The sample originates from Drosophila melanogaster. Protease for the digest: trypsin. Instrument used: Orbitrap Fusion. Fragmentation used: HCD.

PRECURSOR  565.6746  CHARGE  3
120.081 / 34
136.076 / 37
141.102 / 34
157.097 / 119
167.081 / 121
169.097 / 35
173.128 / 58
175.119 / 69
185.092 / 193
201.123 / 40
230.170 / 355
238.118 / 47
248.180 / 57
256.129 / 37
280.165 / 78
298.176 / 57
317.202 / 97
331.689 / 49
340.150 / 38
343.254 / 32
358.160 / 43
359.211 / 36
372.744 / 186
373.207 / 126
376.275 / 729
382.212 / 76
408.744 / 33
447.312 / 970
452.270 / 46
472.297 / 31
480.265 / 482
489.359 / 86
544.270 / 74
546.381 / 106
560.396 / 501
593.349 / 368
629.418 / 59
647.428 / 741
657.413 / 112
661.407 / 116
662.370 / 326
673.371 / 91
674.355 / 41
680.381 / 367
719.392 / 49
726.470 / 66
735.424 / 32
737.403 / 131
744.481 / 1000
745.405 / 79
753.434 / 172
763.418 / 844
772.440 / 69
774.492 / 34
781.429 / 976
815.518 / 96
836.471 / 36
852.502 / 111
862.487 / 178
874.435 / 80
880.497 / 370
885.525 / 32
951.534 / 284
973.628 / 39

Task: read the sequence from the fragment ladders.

Precursor neutral mass is 1694.002 Da (m/z 565.6746, charge state 3+).

With water plus a proton (19.018) as the starting point, the y ladder from the C-terminus reads:
y1 376.275: +357.257 = K(+229.16)
y2 447.312: +71.037 = A
y3 560.396: +113.084 = L/I
y4 647.428: +87.032 = S
y5 744.481: +97.053 = P
y6 815.518: +71.037 = A
Subtracting the last y ion from MH+: 879.49 = an unassigned stretch

b series, N-terminal residue first, counted from a proton (1.007):
b1 317.202: +316.195 = S with the terminal +229.16
b2 480.265: +163.063 = Y
b3 593.349: +113.084 = L/I
b4 680.381: +87.032 = S
b5 781.429: +101.048 = T
b6 880.497: +99.068 = V
b7 951.534: +71.037 = A

For the matched peptide, [TMT6plex]-SYLSTVAPSLAK[TMT6plex], the calculated mass is 1694.002 Da. Caveat: nothing in these steps tells L from I.

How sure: 0.99
Fragment annotation: 376.275 = y1; 447.312 = y2; 560.396 = y3; 647.428 = y4; 744.481 = y5; 372.744 = y5++; 815.518 = y6; 317.202 = b1; 480.265 = b2; 593.349 = b3; 680.381 = b4; 781.429 = b5; 880.497 = b6; 951.534 = b7; 629.418 = y4-H2O; 726.470 = y5-H2O; 662.370 = b4-H2O; 763.418 = b5-H2O; 862.487 = b6-H2O; 452.270 = a2; 753.434 = a5; 852.502 = a6; 141.102 = internal AP-CO; 157.097 = internal PS-CO; 167.081 = internal PS-H2O; 169.097 = internal AP; 173.128 = internal LS-CO; 185.092 = internal PS; 201.123 = internal LS; 238.118 = internal APS-H2O; 256.129 = internal APS; 280.165 = internal PSL-H2O; 298.176 = internal PSL; 136.076 = immonium Y; 230.170 = cleaved tag